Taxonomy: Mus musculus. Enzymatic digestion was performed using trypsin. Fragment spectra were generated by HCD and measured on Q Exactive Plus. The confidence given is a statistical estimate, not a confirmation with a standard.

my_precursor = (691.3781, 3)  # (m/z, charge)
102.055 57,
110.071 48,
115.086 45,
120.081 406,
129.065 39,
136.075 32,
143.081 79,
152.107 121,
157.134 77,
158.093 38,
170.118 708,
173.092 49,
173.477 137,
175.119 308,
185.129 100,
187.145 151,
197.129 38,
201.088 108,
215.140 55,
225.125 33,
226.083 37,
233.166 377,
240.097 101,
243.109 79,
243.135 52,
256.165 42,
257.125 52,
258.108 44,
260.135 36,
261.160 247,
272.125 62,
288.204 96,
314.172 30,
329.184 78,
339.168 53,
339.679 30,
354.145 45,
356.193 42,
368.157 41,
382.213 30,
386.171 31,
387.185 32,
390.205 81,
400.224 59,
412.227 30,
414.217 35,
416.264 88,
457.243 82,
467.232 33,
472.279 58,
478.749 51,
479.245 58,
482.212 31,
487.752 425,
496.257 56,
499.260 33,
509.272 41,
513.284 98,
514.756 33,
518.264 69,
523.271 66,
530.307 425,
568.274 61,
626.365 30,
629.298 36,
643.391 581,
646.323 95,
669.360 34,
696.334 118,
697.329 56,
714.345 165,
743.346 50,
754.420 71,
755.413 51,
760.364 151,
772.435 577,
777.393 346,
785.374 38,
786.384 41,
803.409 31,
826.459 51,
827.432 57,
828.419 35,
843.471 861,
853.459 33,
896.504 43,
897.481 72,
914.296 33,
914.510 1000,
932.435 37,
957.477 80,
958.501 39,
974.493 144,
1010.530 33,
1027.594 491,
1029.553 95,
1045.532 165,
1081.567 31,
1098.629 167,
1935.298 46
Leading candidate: FLEQQNK[hydroxyisobutyryl]ALAAELNQLR
Assignment confidence: 90%
PTMs: hydroxyisobutyrylation on K7
Monoisotopic mass: 2071.1062 Da
Explained intensity: 73%
Backbone bonds with an ion: 15 of 16
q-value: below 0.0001
Residues the ladder does not order: F1-L2
Marked peaks: 102.055 [imm. E], 115.086 [AA-CO internal], 120.081 [imm. F], 143.081 [AA internal], 157.134 [AL-CO internal], 158.093 [y1-NH3], 173.092 [AE-CO internal], 175.119 [y1], 185.129 [AL internal], 201.088 [AE internal], 215.140 [LE-CO internal], 225.125 [LE-H2O internal], 233.166 [a2], 240.097 [EQ-H2O internal], 243.109 [QN internal], 243.135 [LE internal], 256.165 [ALA internal], 257.125 [QQ internal], 258.108 [EQ internal], 261.160 [b2], 272.125 [AAE internal], 288.204 [y2], 314.172 [AEL internal], 329.184 [NK[hydroxyisobutyryl] internal], 356.193 [LNQ internal], 368.157 [EQQ-H2O internal], 386.171 [EQQ internal], 390.205 [b3], 400.224 [NK[hydroxyisobutyryl]A internal], 416.264 [y3], 457.243 [QNK[hydroxyisobutyryl] internal], 478.749 [b7-H2O^2], 487.752 [b7^2], 513.284 [y4-NH3], 514.756 [b8-NH3^2], 518.264 [b4], 523.271 [b8^2], 530.307 [y4], 626.365 [y5-NH3], 629.298 [b5-NH3], 643.391 [y5], 646.323 [b5], 754.420 [y6-H2O], 755.413 [y6-NH3], 760.364 [b6], 772.435 [y6], 843.471 [y7], 896.504 [y8-H2O], 897.481 [y8-NH3], 914.510 [y8], 957.477 [b7-NH3], 974.493 [b7], 1027.594 [y9], 1045.532 [b8], 1098.629 [y10]